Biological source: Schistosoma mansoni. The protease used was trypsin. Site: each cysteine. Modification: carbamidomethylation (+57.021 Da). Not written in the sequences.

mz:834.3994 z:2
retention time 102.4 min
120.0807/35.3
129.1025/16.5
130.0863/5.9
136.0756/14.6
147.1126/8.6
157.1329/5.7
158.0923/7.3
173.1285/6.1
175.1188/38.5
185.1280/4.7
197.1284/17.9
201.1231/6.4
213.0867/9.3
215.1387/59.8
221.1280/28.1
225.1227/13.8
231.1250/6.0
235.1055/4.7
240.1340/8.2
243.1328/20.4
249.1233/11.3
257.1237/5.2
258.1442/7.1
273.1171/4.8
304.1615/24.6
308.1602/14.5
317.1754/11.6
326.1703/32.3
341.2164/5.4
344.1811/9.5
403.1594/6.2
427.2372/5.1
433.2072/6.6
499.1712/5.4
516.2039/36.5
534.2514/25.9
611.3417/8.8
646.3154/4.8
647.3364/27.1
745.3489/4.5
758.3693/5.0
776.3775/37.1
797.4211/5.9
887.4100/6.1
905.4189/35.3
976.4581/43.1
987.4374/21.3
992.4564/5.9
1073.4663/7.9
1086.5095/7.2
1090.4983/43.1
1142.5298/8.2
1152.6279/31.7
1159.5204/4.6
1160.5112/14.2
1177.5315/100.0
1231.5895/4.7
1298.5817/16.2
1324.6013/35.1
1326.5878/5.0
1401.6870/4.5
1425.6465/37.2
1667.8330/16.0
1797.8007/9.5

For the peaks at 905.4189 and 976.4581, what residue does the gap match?
Gap 71.0392: alanine (A), residue mass 71.0371.

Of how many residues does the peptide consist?
It contains 14 residues.

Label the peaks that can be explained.
175.1188,y1
304.1615,y2
433.2072,y3
534.2514,y4
647.3364,y5
776.3775,y6
905.4189,y7
976.4581,y8
1090.4983,y9
1177.5315,y10
1324.6013,y11
1425.6465,y12
243.1328,b2
344.1811,b3
158.0923,y1-NH3
758.3693,y6-H2O
887.4100,y7-H2O
1073.4663,y9-NH3
1159.5204,y10-H2O
1160.5112,y10-NH3
225.1227,b2-H2O
326.1703,b3-H2O
745.3489,b7-H2O
215.1387,a2
221.1280,TF-CO internal
235.1055,FS internal
249.1233,TF internal
273.1171,SNA internal
120.0807,immonium F

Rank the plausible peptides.
EITFSNAEEITEER, 90%

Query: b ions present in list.
b2 and b3.